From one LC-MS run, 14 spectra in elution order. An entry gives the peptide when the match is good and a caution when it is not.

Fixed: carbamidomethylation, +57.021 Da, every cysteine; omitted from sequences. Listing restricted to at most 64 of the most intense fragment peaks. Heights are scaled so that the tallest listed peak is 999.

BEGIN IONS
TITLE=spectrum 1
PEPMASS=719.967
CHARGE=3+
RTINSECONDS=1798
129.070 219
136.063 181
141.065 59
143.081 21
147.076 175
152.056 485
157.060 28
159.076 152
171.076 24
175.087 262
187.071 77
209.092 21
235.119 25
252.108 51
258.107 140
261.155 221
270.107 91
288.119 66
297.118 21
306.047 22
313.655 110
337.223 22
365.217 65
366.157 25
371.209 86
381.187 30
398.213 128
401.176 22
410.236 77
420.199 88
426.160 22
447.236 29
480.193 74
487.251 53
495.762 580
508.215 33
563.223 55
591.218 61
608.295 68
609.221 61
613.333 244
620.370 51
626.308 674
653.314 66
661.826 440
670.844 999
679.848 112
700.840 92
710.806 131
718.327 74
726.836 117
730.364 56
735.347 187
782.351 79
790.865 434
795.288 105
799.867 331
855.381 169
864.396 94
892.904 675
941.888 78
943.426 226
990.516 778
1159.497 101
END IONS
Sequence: SSTGEES[Phospho]GSEHPPAVPMHNK (prob. 95%)
Peak assignments: 261.155: y2 | 398.213: y3 | 626.308: y5 | 313.655: y5(2+) | 447.236: y8(2+) | 990.516: y9 | 495.762: y9(2+) | 700.840: y13(2+) | 941.888: y17(2+) | 591.218: b6 | 381.187: y3-NH3 | 487.251: y9-NH3(2+) | 735.347: y14-H3PO4(2+) | 799.867: y15-H3PO4(2+) | 864.396: y16-H3PO4(2+) | 892.904: y17-H3PO4(2+) | 943.426: y18-H3PO4(2+) | 157.060: b2-H2O | 258.107: b3-H2O | 147.076: a2 | 141.065: int(TG-H2O) | 159.076: int(TG) | 187.071: int(GE) | 235.119: int(HP) | 252.108: int(HN) | 270.107: int(TGE-H2O) | 288.119: int(TGE) | 365.217: int(PPAV) | 366.157: int(PMH)

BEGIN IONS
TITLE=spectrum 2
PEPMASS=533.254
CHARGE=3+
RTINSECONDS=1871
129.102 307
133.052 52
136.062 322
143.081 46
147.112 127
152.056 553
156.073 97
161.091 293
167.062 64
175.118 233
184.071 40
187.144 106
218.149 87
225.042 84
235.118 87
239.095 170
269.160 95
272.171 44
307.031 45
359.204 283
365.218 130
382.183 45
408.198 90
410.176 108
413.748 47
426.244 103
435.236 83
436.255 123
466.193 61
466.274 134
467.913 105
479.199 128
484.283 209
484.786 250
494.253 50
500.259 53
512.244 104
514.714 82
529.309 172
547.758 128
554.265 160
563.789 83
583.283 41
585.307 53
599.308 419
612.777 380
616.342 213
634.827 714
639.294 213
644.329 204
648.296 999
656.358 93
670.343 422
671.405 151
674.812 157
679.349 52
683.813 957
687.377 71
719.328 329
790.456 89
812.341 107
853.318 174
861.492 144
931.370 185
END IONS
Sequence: GSQHS[Phospho]PTRPPVAAAAA (prob. 98%)
Peak assignments: 161.091: y2 | 410.176: b4 | 931.370: b8 | 466.193: b8(2+) | 514.714: b9(2+) | 612.777: b11(2+) | 648.296: b12(2+) | 683.813: b13(2+) | 719.328: b14(2+) | 143.081: y2-H2O | 479.199: b5-H3PO4 | 563.789: b11-H3PO4(2+) | 599.308: b12-H3PO4(2+) | 639.294: b12-H2O(2+) | 634.827: b13-H3PO4(2+) | 674.812: b13-H2O(2+) | 670.343: b14-H3PO4(2+) | 382.183: a4 | 365.218: int(PPVA) | 436.255: int(PPVAA)

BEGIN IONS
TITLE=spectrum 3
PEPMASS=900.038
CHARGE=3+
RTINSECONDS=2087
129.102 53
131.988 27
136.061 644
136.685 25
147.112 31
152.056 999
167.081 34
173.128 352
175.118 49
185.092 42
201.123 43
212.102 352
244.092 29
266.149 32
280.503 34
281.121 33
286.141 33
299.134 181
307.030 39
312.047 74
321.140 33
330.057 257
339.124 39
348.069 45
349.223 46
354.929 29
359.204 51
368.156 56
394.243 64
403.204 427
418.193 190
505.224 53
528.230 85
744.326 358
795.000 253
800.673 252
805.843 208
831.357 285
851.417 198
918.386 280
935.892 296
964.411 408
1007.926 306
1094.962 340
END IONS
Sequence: SIPNSSSGPYGSQDS[Phospho]VHSSPEDGGGGR (prob. 55%); or SIPNSSSGPYGS[Phospho]QDSVHSSPEDGGGGR (prob. 35%)
Localization is not certain.
Peak assignments (best match): 175.118: y1 | 403.204: y5 | 744.326: y8 | 831.357: y9 | 918.386: y10 | 528.230: y11(2+) | 201.123: b2 | 805.843: y17-H3PO4(2+) | 935.892: y19-H3PO4(2+) | 964.411: y20-H3PO4(2+) | 1007.926: y21-H3PO4(2+) | 1094.962: y23-H3PO4(2+) | 173.128: a2 | 167.081: int(SP-H2O) | 185.092: int(SP) | 212.102: int(PN) | 244.092: int(QD) | 299.134: int(PNS)

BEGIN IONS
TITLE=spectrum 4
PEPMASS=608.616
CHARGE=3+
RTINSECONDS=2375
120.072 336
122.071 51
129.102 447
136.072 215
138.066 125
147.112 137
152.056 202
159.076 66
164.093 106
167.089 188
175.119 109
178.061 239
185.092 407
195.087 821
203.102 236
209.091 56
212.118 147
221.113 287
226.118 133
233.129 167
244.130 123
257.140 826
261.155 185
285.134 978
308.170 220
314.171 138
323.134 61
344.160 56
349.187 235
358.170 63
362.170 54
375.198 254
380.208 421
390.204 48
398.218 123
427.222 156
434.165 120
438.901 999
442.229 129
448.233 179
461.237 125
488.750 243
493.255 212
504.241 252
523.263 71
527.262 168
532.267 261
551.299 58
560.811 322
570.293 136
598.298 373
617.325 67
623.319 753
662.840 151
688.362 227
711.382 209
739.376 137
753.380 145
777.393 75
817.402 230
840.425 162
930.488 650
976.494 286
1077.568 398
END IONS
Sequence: GHLSRPEAQSLS[Phospho]PYTT (prob. 95%)
Peak assignments: 221.113: y2 | 195.087: b2 | 308.170: b3 | 551.299: b5 | 777.393: b7 | 976.494: b9 | 488.750: b9(2+) | 532.267: b10(2+) | 203.102: y2-H2O | 523.263: b10-H2O(2+) | 623.319: b12-H3PO4(2+) | 753.380: b14-H3PO4(2+) | 344.160: int(PYT-H2O) | 362.170: int(PYT)

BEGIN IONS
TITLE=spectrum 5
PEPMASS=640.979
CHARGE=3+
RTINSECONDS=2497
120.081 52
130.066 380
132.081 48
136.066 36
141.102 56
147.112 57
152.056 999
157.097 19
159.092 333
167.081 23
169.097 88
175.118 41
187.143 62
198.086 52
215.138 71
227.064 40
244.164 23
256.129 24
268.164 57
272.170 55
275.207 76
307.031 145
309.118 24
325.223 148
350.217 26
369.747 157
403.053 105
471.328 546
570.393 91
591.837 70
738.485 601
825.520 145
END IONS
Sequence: QSQS[Phospho]PSTNWSPAVPVKK (prob. 70%); or QS[Phospho]QSPSTNWSPAVPVKK (prob. 10%); or QSQSPS[Phospho]TNWSPAVPVKK (prob. 5%); or none of these (prob. 15%)
Localization is not certain.
Peak assignments (best match): 147.112: y1 | 275.207: y2 | 471.328: y4 | 570.393: y5 | 738.485: y7 | 369.747: y7(2+) | 825.520: y8 | 198.086: b2-H2O | 141.102: int(PA-CO) | 169.097: int(PA) | 256.129: int(SPA) | 268.164: int(PAV) | 325.223: int(PVK) | 159.092: imm(W)

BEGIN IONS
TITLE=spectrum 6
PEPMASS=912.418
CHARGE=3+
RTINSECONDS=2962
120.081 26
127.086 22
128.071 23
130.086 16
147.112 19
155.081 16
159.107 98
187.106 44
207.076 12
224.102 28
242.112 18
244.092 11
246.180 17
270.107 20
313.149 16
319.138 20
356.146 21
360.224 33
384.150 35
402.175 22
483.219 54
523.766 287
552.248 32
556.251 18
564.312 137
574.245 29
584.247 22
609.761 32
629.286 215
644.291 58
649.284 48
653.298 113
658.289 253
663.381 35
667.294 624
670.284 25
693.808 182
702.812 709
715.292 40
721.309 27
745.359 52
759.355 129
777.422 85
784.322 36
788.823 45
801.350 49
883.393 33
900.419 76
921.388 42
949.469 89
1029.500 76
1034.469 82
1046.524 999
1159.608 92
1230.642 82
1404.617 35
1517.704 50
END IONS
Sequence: none found

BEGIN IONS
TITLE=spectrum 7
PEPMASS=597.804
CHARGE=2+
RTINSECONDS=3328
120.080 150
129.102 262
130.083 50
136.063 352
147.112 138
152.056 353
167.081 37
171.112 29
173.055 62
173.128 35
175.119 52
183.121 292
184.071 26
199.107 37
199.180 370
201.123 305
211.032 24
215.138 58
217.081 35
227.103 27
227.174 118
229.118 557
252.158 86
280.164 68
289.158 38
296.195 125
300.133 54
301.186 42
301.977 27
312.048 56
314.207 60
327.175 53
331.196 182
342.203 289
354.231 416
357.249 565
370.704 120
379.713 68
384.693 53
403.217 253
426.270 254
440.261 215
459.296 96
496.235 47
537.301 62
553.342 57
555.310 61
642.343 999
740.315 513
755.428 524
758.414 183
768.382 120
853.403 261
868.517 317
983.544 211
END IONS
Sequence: LDLISES[Phospho]PIK (prob. 98%)
Peak assignments: 147.112: y1 | 357.249: y3 | 740.315: y6 | 853.403: y7 | 229.118: b2 | 342.203: b3 | 129.102: y1-H2O | 426.270: y4-H3PO4 | 555.310: y5-H3PO4 | 642.343: y6-H3PO4 | 755.428: y7-H3PO4 | 868.517: y8-H3PO4 | 983.544: y9-H3PO4 | 201.123: a2 | 314.207: a3 | 199.180: int(LI-CO) | 217.081: int(SE) | 227.174: int(LI)

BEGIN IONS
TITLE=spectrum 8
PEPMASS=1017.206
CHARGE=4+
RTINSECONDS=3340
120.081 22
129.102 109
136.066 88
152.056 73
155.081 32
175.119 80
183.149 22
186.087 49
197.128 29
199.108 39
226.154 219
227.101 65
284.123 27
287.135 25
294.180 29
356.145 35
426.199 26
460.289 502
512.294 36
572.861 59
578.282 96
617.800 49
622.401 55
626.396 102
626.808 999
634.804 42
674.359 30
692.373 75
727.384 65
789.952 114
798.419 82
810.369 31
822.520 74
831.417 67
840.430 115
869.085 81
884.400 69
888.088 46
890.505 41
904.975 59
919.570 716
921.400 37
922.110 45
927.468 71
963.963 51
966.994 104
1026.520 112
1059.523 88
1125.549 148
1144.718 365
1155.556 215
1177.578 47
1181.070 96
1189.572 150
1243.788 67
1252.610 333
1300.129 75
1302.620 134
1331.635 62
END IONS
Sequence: NS[Phospho]PVTKT[Phospho]PPRDLPTIPGVTS[Phospho]PSSDEPPMEASQSHLR (prob. 50%); or NS[Phospho]PVTKTPPRDLPT[Phospho]IPGVTS[Phospho]PSSDEPPMEASQSHLR (prob. 15%); or NS[Phospho]PVT[Phospho]KTPPRDLPTIPGVTS[Phospho]PSSDEPPMEASQSHLR (prob. 10%); or none of these (prob. 25%)
Localization is not certain.
Peak assignments (best match): 175.119: y1 | 512.294: y4 | 727.384: y6 | 798.419: y7 | 927.468: y8 | 1155.556: y10 | 578.282: y10(2+) | 1252.610: y11 | 626.808: y11(2+) | 884.400: y16(2+) | 617.800: y11-H2O(2+) | 840.430: b15-H3PO4(2+) | 966.994: b18-H3PO4(2+) | 287.135: int(ASQ)

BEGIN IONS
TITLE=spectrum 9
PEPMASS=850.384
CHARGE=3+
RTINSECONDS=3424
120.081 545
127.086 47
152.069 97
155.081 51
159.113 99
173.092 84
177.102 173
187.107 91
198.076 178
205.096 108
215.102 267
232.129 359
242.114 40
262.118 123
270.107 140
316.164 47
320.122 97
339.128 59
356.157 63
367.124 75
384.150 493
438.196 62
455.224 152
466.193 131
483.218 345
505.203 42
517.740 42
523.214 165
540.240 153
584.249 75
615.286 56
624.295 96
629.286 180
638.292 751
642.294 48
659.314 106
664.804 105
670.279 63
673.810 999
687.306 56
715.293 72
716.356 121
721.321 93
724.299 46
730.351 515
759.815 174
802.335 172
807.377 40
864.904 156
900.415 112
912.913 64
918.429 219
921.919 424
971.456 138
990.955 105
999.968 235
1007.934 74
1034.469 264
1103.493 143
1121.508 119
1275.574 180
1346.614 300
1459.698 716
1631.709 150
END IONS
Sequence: unidentified

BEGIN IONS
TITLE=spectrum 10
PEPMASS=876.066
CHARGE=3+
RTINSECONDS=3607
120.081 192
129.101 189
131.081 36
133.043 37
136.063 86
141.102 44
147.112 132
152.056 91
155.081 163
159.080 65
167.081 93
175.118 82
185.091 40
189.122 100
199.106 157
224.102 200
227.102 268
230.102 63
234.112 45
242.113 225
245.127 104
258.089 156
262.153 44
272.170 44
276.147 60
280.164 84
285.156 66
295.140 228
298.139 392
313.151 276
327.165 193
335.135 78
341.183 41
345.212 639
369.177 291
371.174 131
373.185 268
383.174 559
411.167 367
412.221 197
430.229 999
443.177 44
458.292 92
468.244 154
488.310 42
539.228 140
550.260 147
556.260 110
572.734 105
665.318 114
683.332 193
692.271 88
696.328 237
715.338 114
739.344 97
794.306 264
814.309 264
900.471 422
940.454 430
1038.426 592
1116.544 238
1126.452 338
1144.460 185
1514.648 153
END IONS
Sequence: TPQPGSPS[Phospho]PNTPCLPEAAVSQPGSAV (prob. 55%); or TPQPGS[Phospho]PSPNTPCLPEAAVSQPGSAV (prob. 30%); or none of these (prob. 15%)
Localization is not certain.
Peak assignments (best match): 189.122: y2 | 430.229: y5 | 199.106: b2 | 327.165: b3 | 665.318: b7 | 1144.460: b11 | 1514.648: b14 | 412.221: y5-H2O | 550.260: b6-H2O | 814.309: b8-H2O | 1126.452: b11-H2O | 224.102: int(PGS-H2O) | 242.113: int(PGS) | 295.140: int(PNT-H2O) | 298.139: int(PEA) | 313.151: int(PNT) | 369.177: int(PEAA) | 371.174: int(PCL) | 468.244: int(PEAAV) | 133.043: imm(C(cam))

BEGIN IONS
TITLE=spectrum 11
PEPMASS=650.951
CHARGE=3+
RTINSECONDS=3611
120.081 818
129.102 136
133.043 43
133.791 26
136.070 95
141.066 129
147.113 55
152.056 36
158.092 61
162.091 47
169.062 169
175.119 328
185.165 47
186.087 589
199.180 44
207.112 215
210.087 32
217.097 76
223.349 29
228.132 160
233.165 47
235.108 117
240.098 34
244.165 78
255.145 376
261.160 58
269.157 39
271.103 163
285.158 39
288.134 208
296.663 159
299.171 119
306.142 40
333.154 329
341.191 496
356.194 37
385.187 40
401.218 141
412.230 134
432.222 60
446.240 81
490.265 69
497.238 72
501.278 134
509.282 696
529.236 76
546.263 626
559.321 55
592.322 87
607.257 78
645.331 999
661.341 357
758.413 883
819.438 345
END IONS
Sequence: FSAACN[Deamidated]FS[Phospho]NILVNQER (prob. 50%); or FSAACNFS[Phospho]N[Deamidated]ILVNQER (prob. 40%)
Peak assignments (best match): 175.119: y1 | 432.222: y3 | 546.263: y4 | 645.331: y5 | 758.413: y6 | 235.108: b2 | 306.142: b3 | 158.092: y1-NH3 | 529.236: y4-NH3 | 217.097: b2-H2O | 288.134: b3-H2O | 207.112: a2 | 228.132: int(NI) | 120.081: imm(F) | 133.043: imm(C(cam))

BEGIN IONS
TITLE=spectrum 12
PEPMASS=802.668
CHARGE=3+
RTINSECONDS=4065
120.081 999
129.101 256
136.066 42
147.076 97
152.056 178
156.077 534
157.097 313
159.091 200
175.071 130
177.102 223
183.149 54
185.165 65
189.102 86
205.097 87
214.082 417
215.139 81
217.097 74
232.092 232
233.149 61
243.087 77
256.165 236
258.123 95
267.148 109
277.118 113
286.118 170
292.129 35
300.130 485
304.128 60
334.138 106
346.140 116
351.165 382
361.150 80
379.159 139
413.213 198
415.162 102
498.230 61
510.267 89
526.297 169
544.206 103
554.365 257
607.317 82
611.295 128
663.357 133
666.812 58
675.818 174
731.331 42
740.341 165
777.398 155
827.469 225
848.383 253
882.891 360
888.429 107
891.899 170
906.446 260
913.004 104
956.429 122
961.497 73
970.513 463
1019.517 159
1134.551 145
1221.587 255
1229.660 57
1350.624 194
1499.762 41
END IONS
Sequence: SSGFFSS[Phospho]FEESDIENHLISGH (prob. 95%); or SSGFFS[Phospho]SFEESDIENHLISGH (prob. 5%)
Localization is not certain.
Peak assignments (best match): 156.077: y1 | 300.130: y3 | 413.213: y4 | 526.297: y5 | 663.357: y6 | 777.398: y7 | 906.446: y8 | 1019.517: y9 | 510.267: y9(2+) | 1134.551: y10 | 1221.587: y11 | 611.295: y11(2+) | 1350.624: y12 | 675.818: y12(2+) | 740.341: y13(2+) | 175.071: b2 | 232.092: b3 | 379.159: b4 | 888.429: y8-H2O | 666.812: y12-H2O(2+) | 731.331: y13-H2O(2+) | 848.383: y15-H3PO4(2+) | 891.899: y16-H3PO4(2+) | 214.082: b3-H2O | 361.150: b4-H2O | 147.076: a2 | 351.165: a4 | 177.102: int(GF-CO) | 205.097: int(GF) | 277.118: int(FE) | 292.129: int(SGF) | 120.081: imm(F)

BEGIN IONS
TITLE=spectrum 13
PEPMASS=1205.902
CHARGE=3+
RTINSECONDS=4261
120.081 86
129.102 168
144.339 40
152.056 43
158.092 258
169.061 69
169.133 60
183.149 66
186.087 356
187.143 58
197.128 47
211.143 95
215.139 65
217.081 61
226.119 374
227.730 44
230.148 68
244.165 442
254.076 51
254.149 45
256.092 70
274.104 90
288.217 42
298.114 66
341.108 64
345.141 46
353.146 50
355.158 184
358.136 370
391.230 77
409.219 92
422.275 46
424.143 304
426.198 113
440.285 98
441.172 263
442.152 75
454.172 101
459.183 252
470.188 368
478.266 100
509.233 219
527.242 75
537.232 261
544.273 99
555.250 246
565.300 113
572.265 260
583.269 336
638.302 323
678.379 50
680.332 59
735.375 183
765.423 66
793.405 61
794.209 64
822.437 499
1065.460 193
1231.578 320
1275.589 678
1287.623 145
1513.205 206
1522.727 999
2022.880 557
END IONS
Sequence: NAGDTLPQEDLPLTKPEMFENPLY[Phospho]GSLSSFPK (prob. 90%)
Peak assignments: 244.165: y2 | 391.230: y3 | 478.266: y4 | 565.300: y5 | 678.379: y6 | 765.423: y7 | 822.437: y8 | 1065.460: y9 | 1275.589: y11 | 638.302: y11(2+) | 2022.880: y17 | 1231.578: y21(2+) | 1522.727: y26(2+) | 186.087: b2 | 358.136: b4 | 459.183: b5 | 572.265: b6 | 129.102: y1-H2O | 169.061: b2-NH3 | 341.108: b4-NH3 | 441.172: b5-H2O | 442.152: b5-NH3 | 555.250: b6-NH3 | 158.092: a2 | 544.273: a6 | 183.149: int(LP-CO) | 187.143: int(TL-CO) | 197.128: int(TL-H2O) | 211.143: int(LP) | 215.139: int(TL) | 217.081: int(DT) | 226.119: int(PQ) | 230.148: int(TK) | 256.092: int(GDT-H2O) | 274.104: int(GDT) | 345.141: int(AGDT) | 355.158: int(PQE) | 440.285: int(PLTK) | 454.172: int(PLY[Phospho]) | 470.188: int(PQED) | 583.269: int(PQEDL) | 120.081: imm(F)

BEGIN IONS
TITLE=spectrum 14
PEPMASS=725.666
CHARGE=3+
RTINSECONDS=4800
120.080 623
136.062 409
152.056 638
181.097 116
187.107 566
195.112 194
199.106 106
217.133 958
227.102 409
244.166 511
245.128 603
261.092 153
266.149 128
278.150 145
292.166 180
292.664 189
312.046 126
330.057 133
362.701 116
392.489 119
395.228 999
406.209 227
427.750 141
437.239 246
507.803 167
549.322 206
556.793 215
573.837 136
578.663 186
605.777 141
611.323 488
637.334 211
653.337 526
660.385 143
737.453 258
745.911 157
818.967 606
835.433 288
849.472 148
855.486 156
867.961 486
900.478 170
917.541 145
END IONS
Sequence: FPPEITVT[Phospho]PPT[Phospho]PTLLS[Phospho]PK (prob. 60%); or FPPEIT[Phospho]VTPPT[Phospho]PTLLS[Phospho]PK (prob. 15%); or none of these (prob. 25%)
Localization is not certain.
Peak assignments (best match): 244.166: y2 | 637.334: y5 | 835.433: y7 | 605.777: y10(2+) | 245.128: b2 | 737.453: y7-H3PO4 | 556.793: y10-H3PO4(2+) | 217.133: a2 | 437.239: int(PPEI) | 120.080: imm(F)

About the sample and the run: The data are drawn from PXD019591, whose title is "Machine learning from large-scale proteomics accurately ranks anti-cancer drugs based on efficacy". This sample is of Homo sapiens origin. Proteomic and phosphoproteomic profiling of a panel of AML, esophageal and hepatocellular carcinoma cell lines, each grown in three independent cultures, to train a machine learning model that ranks anti-cancer drugs by efficacy. Runs are basal profiles without drug treatment. Sample conditions: material: cancer cell line. Proteolytic enzyme: trypsin. For these measurements the instrument was Q Exactive Plus.